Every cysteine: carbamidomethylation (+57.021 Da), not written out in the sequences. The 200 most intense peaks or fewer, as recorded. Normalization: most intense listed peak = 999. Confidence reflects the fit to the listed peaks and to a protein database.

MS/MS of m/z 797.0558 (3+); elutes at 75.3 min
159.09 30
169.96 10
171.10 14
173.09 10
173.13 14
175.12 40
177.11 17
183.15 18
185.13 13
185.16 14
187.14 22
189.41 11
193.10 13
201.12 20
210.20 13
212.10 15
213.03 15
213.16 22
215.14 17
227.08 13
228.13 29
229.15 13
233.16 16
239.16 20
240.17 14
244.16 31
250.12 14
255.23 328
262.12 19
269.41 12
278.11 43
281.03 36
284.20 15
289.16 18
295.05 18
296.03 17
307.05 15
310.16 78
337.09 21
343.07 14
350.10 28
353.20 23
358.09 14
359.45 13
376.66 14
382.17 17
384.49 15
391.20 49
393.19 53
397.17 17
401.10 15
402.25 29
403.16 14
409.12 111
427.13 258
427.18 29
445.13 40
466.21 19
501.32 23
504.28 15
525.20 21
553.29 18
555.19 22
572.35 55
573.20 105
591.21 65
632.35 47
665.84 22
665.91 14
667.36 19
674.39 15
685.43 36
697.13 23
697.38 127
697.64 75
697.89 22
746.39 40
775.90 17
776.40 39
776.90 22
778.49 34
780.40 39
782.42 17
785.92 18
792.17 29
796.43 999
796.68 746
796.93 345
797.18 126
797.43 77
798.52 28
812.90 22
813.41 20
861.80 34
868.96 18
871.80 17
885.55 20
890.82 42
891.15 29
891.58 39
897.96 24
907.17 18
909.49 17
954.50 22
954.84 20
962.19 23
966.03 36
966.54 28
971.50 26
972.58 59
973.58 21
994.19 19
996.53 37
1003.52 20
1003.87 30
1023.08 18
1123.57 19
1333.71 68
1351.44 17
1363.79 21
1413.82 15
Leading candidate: GEFNFGLFFGNYHLNPGFGVR, 90%
Chemical formula: C115H153N29O28
Theoretical neutral mass: 2388.1440 Da
Mass error: +0.7 ppm
Protein: LD47387p (Dmel\CG1103, Q960K3)
Taxon: Drosophila melanogaster
Fragment annotation: y6 = 632.35; y7 = 746.39; y1 = 175.12; y9 = 996.53; y16^2 = 897.96; y12^2 = 665.84; y14^2 = 812.90; y14^2 isotope = 813.41

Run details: Source organism: Drosophila melanogaster. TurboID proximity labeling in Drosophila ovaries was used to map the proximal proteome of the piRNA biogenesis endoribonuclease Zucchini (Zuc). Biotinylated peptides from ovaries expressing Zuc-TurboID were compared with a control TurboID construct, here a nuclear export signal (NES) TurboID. enzyme=trypsin. Instrument: Orbitrap Eclipse; fragmentation: HCD.